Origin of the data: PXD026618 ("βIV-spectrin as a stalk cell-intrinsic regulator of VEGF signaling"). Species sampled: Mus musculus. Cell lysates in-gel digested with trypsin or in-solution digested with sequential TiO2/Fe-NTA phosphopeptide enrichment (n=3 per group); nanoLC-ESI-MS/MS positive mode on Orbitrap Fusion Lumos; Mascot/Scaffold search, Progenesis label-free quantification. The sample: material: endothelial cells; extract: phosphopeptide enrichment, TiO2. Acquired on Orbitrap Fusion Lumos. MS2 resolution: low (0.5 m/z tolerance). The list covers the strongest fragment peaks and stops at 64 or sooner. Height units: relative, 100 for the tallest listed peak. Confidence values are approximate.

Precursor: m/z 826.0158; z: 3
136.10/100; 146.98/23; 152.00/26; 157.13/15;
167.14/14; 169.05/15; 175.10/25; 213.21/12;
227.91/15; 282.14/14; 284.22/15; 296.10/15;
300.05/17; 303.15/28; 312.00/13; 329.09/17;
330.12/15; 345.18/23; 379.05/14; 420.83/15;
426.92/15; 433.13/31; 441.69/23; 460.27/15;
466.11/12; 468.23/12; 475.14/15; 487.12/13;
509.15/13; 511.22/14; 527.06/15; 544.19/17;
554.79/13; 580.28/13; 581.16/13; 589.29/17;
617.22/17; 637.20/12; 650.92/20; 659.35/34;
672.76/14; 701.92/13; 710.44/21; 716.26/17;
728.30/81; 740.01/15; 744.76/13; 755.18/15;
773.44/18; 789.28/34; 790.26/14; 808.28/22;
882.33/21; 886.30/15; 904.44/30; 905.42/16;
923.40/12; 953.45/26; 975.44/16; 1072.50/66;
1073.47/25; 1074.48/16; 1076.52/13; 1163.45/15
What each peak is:
  136.10 Y immonium
  157.13 y1-18
  175.10 y1
  345.18 y3
  460.27 y4
  475.14 b4
  544.19 b5-98
  589.29 y5
  789.28 y7
  790.26 y7 13C
  904.44 y8
  905.42 y8 13C
  975.44 y9
  1072.50 y10
  1073.47 y10 13C
Candidates, best first:
  QMTNS[Phospho]PQTSGYEPADSLEDVAR (high, 85%)
  QMT[Phospho]NSPQTSGYEPADSLEDVAR (very low, 5%)
Too few site-determining ions to place the modification firmly.
PTMs: phosphorylation on S5
Molecular formula: C98H155N28O43PS
Calculated monoisotopic mass: 2475.0261 Da
Intensity explained: 33%
Protein match: Rho GTPase-activating protein 29 (Arhgap29, Q8CGF1)
Taxon: Mus musculus
Residues the ladder does not order: Q1-N4, S5-E12, S16-L17, V20-A21